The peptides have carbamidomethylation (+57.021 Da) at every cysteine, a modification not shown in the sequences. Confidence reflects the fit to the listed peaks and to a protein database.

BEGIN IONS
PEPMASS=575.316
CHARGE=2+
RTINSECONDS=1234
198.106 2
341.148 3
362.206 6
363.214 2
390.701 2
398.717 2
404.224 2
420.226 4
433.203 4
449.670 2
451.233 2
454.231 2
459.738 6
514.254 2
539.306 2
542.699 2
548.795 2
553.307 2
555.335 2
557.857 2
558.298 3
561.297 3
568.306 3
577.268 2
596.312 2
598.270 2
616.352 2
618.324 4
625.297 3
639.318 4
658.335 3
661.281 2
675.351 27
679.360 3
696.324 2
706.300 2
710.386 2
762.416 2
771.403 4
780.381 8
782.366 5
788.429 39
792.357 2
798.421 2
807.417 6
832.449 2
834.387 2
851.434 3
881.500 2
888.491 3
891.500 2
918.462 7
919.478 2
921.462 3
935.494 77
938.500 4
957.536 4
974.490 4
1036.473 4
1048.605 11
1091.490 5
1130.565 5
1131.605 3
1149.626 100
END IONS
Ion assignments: 362.206 b3; 433.203 y4; 459.738 y8-NH3^2; 561.297 y5; 771.403 y7-NH3; 788.429 y7; 832.449 b7; 918.462 y8-NH3; 935.494 y8; 1149.626 precursor
Leading candidate: TLFLNKDGNK
Assignment confidence: 99%
Could also be: nothing close
Calculated monoisotopic mass: 1148.6190 Da; Share of listed intensity explained: 57%

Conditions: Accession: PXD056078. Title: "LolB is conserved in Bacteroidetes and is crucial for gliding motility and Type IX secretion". Sampled organism(s): Flavobacterium johnsoniae. Membranes pelleted by ultracentrifugation, inner membrane solubilized with N-lauroylsarcosine; FASP trypsin digestion; nanoElute2 60 min gradient, C18 25 cm column; timsTOF Pro PASEF; PEAKS label-free quantification. Enzymatic digestion was performed using trypsin. Analysis was carried out on timsTOF Pro.